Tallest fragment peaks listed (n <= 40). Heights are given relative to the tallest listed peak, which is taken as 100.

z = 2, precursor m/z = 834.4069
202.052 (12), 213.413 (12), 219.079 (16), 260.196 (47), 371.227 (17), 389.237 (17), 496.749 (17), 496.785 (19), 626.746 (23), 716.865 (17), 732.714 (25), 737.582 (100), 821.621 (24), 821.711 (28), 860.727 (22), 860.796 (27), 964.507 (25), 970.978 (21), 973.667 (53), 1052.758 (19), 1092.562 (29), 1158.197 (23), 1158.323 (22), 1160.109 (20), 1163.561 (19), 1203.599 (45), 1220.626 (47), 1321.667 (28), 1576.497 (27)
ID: AM[+15.9949]QTQQNSNFLEIK [secure]
Modified residues: oxidation on M2; Elemental formula: C70H114N20O25S; Precursor mass error: +0.5 ppm; Share of listed intensity explained: 34%; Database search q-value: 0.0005; Species: Spironucleus salmonicida; Order not fixed by the main ion series: A1-M2, N7-L11, I13-K14
Interpreted peaks:
202.052 12 n/a
213.413 12 n/a
219.079 16 b_2
260.196 47 y_2
371.227 17 y_3-H2O
389.237 17 y_3
496.749 17 n/a
496.785 19 n/a
626.746 23 n/a
716.865 17 n/a
732.714 25 n/a
737.582 100 n/a
821.621 24 n/a
821.711 28 n/a
860.727 22 n/a
860.796 27 n/a
964.507 25 y_8
970.978 21 n/a
973.667 53 n/a
1052.758 19 n/a
1092.562 29 y_9
1158.197 23 n/a
1158.323 22 n/a
1160.109 20 n/a
1163.561 19 n/a
1203.599 45 y_10-NH3
1220.626 47 y_10
1321.667 28 y_11
1576.497 27 n/a

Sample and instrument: The sample was obtained from Spironucleus salmonicida. The study looks at the endocytic system of Giardia lamblia and related metamonads, including clathrin heavy chain (CHC) and light chain across lineages. For Spironucleus salmonicida, HA-tagged CHC interactors were identified by native (non-cross-linked) co-immunoprecipitation, with co-IPs from non-transgenic wild-type parasites as controls. Sample conditions: extract: native anti-HA co-immunoprecipitation eluate. The protease used was trypsin. Acquired on Orbitrap Fusion Lumos.